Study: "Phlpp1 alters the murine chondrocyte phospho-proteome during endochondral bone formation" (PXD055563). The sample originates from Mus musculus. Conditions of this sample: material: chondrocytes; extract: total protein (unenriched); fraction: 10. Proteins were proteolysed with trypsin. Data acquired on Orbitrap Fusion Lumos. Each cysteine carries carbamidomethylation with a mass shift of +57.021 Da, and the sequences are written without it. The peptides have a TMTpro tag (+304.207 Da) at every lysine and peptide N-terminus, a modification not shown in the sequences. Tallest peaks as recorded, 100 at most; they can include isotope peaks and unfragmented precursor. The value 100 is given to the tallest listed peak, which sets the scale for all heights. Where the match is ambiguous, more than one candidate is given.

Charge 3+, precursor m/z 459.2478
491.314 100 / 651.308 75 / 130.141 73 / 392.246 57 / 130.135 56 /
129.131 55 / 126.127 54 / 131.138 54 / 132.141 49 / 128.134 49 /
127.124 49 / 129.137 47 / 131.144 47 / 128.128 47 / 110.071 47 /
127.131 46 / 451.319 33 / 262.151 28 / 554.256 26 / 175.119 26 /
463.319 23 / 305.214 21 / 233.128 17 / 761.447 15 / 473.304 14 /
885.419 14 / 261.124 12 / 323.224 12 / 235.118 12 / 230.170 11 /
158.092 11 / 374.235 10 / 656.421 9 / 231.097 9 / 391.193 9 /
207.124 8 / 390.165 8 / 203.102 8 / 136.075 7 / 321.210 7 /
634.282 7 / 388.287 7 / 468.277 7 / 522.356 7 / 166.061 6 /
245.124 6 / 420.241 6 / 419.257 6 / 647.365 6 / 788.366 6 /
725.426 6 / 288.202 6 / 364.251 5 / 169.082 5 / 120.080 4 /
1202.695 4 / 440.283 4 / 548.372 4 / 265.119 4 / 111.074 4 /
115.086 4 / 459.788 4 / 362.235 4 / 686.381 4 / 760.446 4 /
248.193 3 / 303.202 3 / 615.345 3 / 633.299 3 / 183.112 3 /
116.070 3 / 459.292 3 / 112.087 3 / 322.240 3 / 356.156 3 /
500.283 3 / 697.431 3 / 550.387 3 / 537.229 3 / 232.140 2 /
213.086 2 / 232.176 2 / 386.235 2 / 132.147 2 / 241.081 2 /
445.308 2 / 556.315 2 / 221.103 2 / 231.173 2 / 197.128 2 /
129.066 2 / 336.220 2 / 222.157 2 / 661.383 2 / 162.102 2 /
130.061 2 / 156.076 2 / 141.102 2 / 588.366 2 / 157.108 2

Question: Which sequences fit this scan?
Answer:
- SVPHPYESR [0.99]

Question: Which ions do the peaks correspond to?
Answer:
m/z 175.119: y1+ +R
m/z 262.151: y2+ +S
m/z 391.193: y3+ +E
m/z 554.256: y4+ +Y
m/z 651.308: y5+ +P
m/z 788.366: y6+ +H
m/z 885.419: y7+ +P
m/z 392.246: b1+ +S
m/z 491.314: b2+ +V
m/z 588.366: b3+ +P
m/z 725.426: b4+ +H
m/z 157.108: y1-H2O+
m/z 158.092: y1-NH3+
m/z 245.124: y2-NH3+
m/z 537.229: y4-NH3+
m/z 633.299: y5-H2O+
m/z 634.282: y5-NH3+
m/z 473.304: b2-H2O+
m/z 364.251: a1+
m/z 463.319: a2+
m/z 697.431: a4+
m/z 197.128: internal VP
m/z 207.124: internal PH-CO
m/z 233.128: internal PY-CO
m/z 235.118: internal PH
m/z 261.124: internal PY
m/z 390.165: internal PYE
m/z 110.071: imm. H
m/z 112.087: imm. R-NH3
m/z 136.075: imm. Y
m/z 305.214: cleaved tag
m/z 126.127: reporter
m/z 127.124: reporter
m/z 127.131: reporter
m/z 128.128: reporter
m/z 128.134: reporter
m/z 129.131: reporter
m/z 129.137: reporter
m/z 130.135: reporter
m/z 130.141: reporter
m/z 131.138: reporter
m/z 131.144: reporter
m/z 132.141: reporter
m/z 132.147: reporter
m/z 111.074: imm. H isotope